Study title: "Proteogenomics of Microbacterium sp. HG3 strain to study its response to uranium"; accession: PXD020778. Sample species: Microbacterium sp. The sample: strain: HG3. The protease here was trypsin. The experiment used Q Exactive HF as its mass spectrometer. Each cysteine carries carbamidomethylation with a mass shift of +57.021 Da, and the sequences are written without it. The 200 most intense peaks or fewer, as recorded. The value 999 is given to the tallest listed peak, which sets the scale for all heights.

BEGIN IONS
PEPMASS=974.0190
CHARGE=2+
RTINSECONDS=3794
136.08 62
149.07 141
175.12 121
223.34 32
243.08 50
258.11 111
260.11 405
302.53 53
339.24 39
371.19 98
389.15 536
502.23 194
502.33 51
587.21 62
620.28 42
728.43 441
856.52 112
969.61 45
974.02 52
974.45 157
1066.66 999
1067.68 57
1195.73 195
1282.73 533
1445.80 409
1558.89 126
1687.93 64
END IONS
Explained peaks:
136.08	immonium Y
175.12	y1+
243.08	b2-NH3+
258.11	internal QE
260.11	b2+
339.24	internal PIK
389.15	b3+
502.23	b4+
502.33	y4+
728.43	y6+
856.52	y7+
969.61	y8+
974.02	p++
1066.66	y9+
1282.73	y11+
1445.80	y12+
1558.89	y13+
1687.93	y14+
Best candidate: MQELYSEPIKPELITR
Match probability: 99%
Modified residues: none | Formula: C87H143N21O27S | Calculated mass: 1946.0183 Da | Precursor mass error: +2.6 ppm | Explained intensity: 84% | Precursor neutral mass: 1946.023 Da